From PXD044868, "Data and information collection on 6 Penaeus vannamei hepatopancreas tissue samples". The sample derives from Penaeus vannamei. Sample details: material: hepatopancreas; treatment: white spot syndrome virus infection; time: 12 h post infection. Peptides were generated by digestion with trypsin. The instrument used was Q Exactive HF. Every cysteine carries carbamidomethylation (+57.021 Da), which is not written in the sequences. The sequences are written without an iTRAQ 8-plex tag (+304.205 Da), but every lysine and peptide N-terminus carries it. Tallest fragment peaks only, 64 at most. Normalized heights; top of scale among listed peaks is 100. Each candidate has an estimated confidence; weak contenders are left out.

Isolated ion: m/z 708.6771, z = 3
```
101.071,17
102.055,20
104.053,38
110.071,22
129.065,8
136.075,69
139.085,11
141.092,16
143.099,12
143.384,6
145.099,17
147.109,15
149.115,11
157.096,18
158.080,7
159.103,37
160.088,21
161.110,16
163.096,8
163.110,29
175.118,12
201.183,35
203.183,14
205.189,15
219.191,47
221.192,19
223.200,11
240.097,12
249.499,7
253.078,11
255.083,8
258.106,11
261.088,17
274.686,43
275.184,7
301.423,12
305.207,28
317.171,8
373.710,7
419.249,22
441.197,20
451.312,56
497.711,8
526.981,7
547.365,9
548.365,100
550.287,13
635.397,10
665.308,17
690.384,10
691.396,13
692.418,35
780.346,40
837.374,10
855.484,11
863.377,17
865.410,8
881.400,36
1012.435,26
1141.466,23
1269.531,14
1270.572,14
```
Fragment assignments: {"451.31": "y1 +K", "548.37": "y2 +P", "274.69": "y2 2+", "635.40": "y3 +S", "692.42": "y4 +G", "855.48": "y5 +Y", "419.25": "b1 +N", "550.29": "b2 +M", "665.31": "b3 +D", "780.35": "b4 +D", "881.40": "b5 +T", "1012.44": "b6 +M", "1141.47": "b7 +E", "1269.53": "b8 +Q", "863.38": "b5-H2O", "240.10": "int EQ-H2O", "258.11": "int EQ", "261.09": "int ME", "101.07": "Imm-Q", "102.06": "Imm-E", "104.05": "Imm-M", "136.08": "Imm-Y"}
Possible peptides:
1) NMDDTMEQYGSPK (99%)
Molecular formula: C75[13C]14H142N22[15N]2O31S2 | Mass error: -1.4 ppm | Matched intensity: 52% | Backbone bonds with an ion: 12 of 12 | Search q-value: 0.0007 | Precursor neutral mass: 2123.009 Da